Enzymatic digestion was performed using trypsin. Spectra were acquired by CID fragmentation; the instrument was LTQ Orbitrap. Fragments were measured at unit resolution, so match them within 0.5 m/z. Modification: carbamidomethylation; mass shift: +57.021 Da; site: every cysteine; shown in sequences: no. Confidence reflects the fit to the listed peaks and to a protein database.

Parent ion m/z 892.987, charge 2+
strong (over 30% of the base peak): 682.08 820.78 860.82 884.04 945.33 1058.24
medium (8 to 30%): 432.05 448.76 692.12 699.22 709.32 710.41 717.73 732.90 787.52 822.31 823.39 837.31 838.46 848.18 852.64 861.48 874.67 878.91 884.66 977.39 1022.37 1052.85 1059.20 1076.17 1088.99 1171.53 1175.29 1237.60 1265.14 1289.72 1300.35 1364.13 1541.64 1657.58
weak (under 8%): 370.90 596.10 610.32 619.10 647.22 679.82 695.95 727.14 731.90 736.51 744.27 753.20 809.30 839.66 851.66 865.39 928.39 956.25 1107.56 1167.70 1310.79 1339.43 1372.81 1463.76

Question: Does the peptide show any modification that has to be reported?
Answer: Yes, this peptide carries oxidation on M14.

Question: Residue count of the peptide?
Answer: Residue count: 16.

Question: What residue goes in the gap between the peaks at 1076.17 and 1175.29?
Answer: The gap equals 99.12 and corresponds to valine (V), which has a residue mass of 99.07.

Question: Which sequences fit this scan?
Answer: SGLLNEILHVVNTM[+15.9949]TK 0.99

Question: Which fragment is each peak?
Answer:
370.90	b(4)
596.10	b(6)-H2O
692.12	y(6)-NH3
699.22	a(7)
709.32	y(6) or b(7)-H2O
727.14	b(7)
820.78	y(14)++
822.31	b(8)-H2O
823.39	b(8)-H2O M+1
884.04	parent-H2O++
945.33	y(8)
977.39	b(9)
1058.24	y(9)
1059.20	y(9) M+1
1076.17	b(10)
1171.53	y(10)
1175.29	b(11)
1300.35	y(11)

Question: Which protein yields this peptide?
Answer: GTP diphosphokinase (C8U37_10946, A0A2T5IKE5), residues 671 to 686.

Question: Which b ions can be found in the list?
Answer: b4, b7, b9, b10 and b11.